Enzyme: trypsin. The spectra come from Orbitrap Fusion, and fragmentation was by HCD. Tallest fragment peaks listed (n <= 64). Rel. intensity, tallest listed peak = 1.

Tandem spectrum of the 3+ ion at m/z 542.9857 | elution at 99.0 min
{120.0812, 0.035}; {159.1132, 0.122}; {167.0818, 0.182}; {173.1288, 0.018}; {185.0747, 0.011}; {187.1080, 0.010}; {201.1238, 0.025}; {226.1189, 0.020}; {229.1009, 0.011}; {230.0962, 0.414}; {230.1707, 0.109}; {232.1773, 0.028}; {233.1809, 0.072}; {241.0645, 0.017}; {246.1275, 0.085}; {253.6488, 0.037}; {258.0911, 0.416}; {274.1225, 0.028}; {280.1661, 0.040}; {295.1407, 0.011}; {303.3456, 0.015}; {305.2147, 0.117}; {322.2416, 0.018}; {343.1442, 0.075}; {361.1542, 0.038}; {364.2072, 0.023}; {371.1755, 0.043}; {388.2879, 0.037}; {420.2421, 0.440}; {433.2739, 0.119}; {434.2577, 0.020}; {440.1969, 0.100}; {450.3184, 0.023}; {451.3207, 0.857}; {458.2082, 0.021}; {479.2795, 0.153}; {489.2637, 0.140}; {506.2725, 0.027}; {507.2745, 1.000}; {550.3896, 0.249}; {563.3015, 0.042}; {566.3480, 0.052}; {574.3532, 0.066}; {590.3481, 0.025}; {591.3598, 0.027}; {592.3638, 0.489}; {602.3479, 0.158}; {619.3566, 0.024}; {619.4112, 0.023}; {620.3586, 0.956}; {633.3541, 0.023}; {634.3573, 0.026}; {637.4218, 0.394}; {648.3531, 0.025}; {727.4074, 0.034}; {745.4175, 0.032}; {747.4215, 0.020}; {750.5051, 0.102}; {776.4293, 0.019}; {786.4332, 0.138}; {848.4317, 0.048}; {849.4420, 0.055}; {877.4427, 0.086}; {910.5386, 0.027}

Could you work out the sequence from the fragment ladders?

The precursor has m/z 542.9857 and charge 3+, which gives a neutral mass of 1625.935 Da.

y-ion series, C-terminus onward, starting at 19.018 (water plus a proton):
y1 451.3207: +432.3029 = K(+304.21)
y2 550.3896: +99.0689 = V
y3 637.4218: +87.0322 = S
y4 750.5051: +113.0833 = L/I
y5 910.5386: +160.0335 = C(+57.02)
End of the y ladder to MH+: 716.40 = a gap, left open

b ladder (N-terminus first), start = proton (1.007):
b1 420.2421: +419.2348 = D with the terminal +304.21
b2 507.2745: +87.0324 = S
b3 620.3586: +113.0841 = L/I
b5 877.4427: +257.0841 = a gap consistent with C(+57.02) + P, or E + Q

b 620.3586 plus y 910.5386 differs from the neutral mass plus two protons by 97.05 = P

The matched peptide is [TMTpro]-DSIPC[Carbamidomethyl]LSVK[TMTpro], calculated mass 1625.931 Da. Caveat: nothing in these steps tells L from I.

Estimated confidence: confident, 99%
Assigned peaks: {"451.3207": "y1", "550.3896": "y2", "637.4218": "y3", "750.5051": "y4", "910.5386": "y5", "420.2421": "b1", "507.2745": "b2", "620.3586": "b3", "877.4427": "b5", "619.4112": "y3-H2O", "489.2637": "b2-H2O", "602.3479": "b3-H2O", "479.2795": "a2", "592.3638": "a3", "849.4420": "a5", "159.1132": "internal-SV-CO", "173.1288": "internal-SI-CO", "187.1080": "internal-SV", "201.1238": "internal-SI", "230.0962": "internal-PC[Carbamidomethyl]-CO", "246.1275": "internal-C[Carbamidomethyl]L-CO", "258.0911": "internal-PC[Carbamidomethyl]", "274.1225": "internal-C[Carbamidomethyl]L", "343.1442": "internal-C[Carbamidomethyl]LS-H2O", "361.1542": "internal-C[Carbamidomethyl]LS", "371.1755": "internal-IPC[Carbamidomethyl]", "458.2082": "internal-SIPC[Carbamidomethyl]", "305.2147": "cleaved tag"}